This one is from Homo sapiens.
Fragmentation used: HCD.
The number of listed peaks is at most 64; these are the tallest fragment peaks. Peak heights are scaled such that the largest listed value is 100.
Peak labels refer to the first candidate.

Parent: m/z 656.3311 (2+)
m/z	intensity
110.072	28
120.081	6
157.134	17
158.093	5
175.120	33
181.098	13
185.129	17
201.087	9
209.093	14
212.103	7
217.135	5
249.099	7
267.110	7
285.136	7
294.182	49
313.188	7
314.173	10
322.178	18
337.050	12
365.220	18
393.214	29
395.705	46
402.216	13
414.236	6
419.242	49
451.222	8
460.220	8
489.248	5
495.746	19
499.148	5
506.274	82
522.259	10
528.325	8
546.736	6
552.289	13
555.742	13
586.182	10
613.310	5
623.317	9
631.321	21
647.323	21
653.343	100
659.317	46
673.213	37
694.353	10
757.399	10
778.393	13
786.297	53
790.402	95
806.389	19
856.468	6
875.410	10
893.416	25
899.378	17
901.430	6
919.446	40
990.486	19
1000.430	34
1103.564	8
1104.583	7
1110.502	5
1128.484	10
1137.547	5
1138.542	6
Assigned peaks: y(5) 653.343, y(6) 790.402, y(4) 506.274, y(3) 419.242, a(3) 294.182, b(6) 659.317, y(6)++ 395.705, y(7) 919.446, y(1) 175.120, b(4) 393.214, imm H 110.072, b(8) 893.416, p-H2O++ 647.323, a(6) 631.321, b(7) 806.389, b(3) 322.178, a(4) 365.220, internal LA-CO 157.134, internal LA 185.129, b(2) 209.093, a(2) 181.098, y(3)-NH3 402.216, y(9)++ 552.289, a(7) 778.393, b(8)-H2O 875.410, internal LAE 314.173, b(5) 522.259, internal AE 201.087, y(7)-H2O++ 451.222, y(9) 1103.564, internal HF 285.136, internal EH 267.110, internal EH-H2O 249.099, imm F 120.081, b(10) M+1 1138.542, y(7)-H2O 901.430, y(4)-NH3 489.248, b(10) 1137.547, y(1)-NH3 158.093
Potential peptides:
* (pyro)-QPLAEHFSPFR [0.99]
Mods: cyclisation to pyroglutamate on the N-terminus | Theoretical neutral mass: 1310.6408 Da | Precursor error: +5.2 ppm | From protein: S-phase kinase-associated protein 2 (SKP2, Q13309) | Protein positions: 172-182 | Observed mass: 1310.648 Da